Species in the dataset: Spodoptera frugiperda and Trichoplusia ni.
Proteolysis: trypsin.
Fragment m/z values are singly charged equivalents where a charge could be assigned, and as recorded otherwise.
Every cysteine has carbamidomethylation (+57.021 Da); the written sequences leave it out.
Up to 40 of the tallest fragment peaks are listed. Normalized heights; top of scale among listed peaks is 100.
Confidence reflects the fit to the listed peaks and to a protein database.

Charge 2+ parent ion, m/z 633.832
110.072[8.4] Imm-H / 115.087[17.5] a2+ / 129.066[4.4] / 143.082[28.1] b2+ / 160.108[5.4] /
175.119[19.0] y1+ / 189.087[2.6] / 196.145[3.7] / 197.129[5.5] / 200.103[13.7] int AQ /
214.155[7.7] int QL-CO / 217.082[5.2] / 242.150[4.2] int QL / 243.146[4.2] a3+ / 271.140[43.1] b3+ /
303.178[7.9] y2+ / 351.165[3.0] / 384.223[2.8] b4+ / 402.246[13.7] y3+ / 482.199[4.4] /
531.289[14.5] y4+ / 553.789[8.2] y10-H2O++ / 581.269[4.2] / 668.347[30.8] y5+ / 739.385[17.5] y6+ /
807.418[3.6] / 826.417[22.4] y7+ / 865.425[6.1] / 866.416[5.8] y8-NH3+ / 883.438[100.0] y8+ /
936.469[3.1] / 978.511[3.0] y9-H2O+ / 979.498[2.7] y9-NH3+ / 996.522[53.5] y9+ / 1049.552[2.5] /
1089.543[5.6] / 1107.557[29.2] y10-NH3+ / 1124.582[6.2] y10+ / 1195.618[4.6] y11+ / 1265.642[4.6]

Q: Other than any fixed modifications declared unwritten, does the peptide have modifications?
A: No, there is none to report.

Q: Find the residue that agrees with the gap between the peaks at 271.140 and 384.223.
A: Gap of 113.083 observed, consistent with residue mass 113.084 for leucine or isoleucine (L/I).

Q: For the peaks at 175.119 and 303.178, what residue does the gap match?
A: The spacing of 128.059 matches glutamine (Q), whose residue mass is 128.059.

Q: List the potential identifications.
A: AAQLGSAHEVQR (prob. 0.99)

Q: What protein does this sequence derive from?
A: Spectrin alpha chain isoform X1 (LOC118262349, A0A9R0DVP7, Spodoptera frugiperda), residues 1174 to 1185.

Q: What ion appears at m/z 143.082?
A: The ion b2+ accounts for m/z 143.082: the first 2 residues (AA), charge 1+.

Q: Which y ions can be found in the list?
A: y1, y2, y3, y4, y5, y6, y7, y8, y9, y10 and y11.

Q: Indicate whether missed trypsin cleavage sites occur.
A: No missed cleavages.